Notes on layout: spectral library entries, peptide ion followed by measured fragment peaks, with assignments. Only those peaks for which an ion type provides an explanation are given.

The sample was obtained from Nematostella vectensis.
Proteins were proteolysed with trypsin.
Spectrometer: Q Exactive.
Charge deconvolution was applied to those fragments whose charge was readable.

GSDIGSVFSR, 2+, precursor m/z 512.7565
72.081,66 "Imm-V"
86.097,100 "Imm-L/I"
88.040,7 "Imm-D"
112.087,3 "Imm-R-NH3"
117.066,5 "a2"
120.081,17 "Imm-F"
127.050,9 "b2-H2O"
143.117,1 "internal IG-CO"
145.061,8 "b2"
158.092,3 "y1-NH3"
171.113,1 "internal IG"
175.119,14 "y1"
201.123,20 "internal DI-CO"
229.119,4 "internal DI"
242.077,31 "b3-H2O"
260.088,24 "b3"
345.176,10 "a4"
373.171,3 "b4"
392.194,3 "y3-NH3"
409.220,10 "y3"
503.750,1 "precursor-H2O^2"
508.288,7 "y4"
595.321,13 "y5"
634.330,4 "y6-H2O"
635.321,1 "y6-NH3"
652.340,88 "y6"
765.422,9 "y7"
880.444,3 "y8"
Estimated confidence: 99%